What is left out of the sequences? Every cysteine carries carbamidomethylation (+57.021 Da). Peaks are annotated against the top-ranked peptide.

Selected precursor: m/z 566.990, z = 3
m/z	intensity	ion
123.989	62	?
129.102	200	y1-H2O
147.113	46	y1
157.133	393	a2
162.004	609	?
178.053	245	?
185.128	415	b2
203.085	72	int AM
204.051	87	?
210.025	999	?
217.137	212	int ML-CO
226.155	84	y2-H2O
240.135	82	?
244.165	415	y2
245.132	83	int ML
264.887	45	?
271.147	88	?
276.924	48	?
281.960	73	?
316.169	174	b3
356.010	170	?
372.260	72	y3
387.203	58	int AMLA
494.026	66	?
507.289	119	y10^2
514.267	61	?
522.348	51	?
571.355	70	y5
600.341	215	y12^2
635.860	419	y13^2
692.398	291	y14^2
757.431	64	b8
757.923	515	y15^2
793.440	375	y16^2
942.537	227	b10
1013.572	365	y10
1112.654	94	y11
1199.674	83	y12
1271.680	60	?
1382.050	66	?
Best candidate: IAMLASVAGKDAAQKPK
Assignment confidence: 99%
Modifications: none | Calculated monoisotopic mass: 1697.9498 Da | Share of listed intensity explained: 64% | Cleavages seen: 13 of 16 | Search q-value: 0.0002 | Precursor neutral mass: 1697.948 Da | Order not fixed by the main ion series: G9-K10, D11-A12, A13-Q14

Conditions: Species listed for the study: Leishmania tarentolae and Trypanosoma cruzi cruzi. Cryo-EM study of mitoribosomes purified from the kinetoplastid parasites Leishmania tarentolae and Trypanosoma cruzi. Proteomics of the purified mitoribosome samples identifies their protein composition. The two species are analysed separately, without a treatment comparison. The digest was prepared with trypsin. The mass spectrometer was Q Exactive.